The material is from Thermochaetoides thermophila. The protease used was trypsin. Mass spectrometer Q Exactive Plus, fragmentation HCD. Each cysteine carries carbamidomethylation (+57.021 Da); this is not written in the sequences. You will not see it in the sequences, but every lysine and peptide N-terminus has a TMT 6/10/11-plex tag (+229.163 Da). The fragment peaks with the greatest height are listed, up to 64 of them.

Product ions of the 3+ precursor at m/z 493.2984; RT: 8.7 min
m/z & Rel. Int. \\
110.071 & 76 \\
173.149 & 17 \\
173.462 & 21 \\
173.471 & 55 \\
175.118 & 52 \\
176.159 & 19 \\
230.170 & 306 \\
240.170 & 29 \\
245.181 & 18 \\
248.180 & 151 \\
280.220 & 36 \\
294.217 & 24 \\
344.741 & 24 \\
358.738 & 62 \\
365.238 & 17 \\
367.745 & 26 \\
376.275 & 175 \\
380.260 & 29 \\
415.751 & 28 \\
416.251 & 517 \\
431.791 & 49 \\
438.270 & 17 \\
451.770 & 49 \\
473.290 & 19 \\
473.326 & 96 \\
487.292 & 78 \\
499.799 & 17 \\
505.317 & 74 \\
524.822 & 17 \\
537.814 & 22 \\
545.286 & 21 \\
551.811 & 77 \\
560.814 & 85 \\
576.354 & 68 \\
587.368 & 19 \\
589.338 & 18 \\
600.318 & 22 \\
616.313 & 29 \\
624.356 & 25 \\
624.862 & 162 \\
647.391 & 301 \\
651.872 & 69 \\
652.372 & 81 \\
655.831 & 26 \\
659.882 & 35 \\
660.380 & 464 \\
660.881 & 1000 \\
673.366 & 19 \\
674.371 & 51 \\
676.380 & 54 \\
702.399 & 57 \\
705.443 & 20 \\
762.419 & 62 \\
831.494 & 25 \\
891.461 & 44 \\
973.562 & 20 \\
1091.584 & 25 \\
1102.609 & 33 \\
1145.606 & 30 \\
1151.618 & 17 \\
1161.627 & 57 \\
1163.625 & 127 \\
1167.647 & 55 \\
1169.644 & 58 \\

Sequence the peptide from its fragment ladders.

The precursor appears at m/z 493.2984 with charge 3+; its neutral mass is 1476.873 Da.

y ladder, read from the C-terminal end, beginning with water plus a proton (19.018):
y1 376.275: +357.257 = K(+229.16)
y2 505.317: +129.042 = E
y3 576.354: +71.037 = A
y4 647.391: +71.037 = A
y5 762.419: +115.028 = D
y6 891.461: +129.042 = E
Interval from the last y ion to the full peptide (MH+): 586.42 = K(+229.16) with the terminal +229.16

b series, read from the N-terminus, starting from a proton (1.007):
b ion 831.494: +830.487 = residues not identified by this step
b ion 973.562: +142.068 = tentatively A + A
b ion 1102.609: +129.047 = E
From: last b ion; to: whole peptide (MH+ - H2O); difference: 357.26 = K(+229.16)

The matching peptide is KEDAAEK; 1476.876 Da is its calculated mass.

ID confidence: 99%
What each peak is:
376.28  y1
505.32  y2
576.35  y3
647.39  y4
762.42  y5
891.46  y6
294.22  b1²⁺
358.74  b2²⁺
831.49  b3
416.25  b3²⁺
451.77  b4²⁺
973.56  b5
487.29  b5²⁺
1102.61  b6
551.81  b6²⁺
230.17  whole tag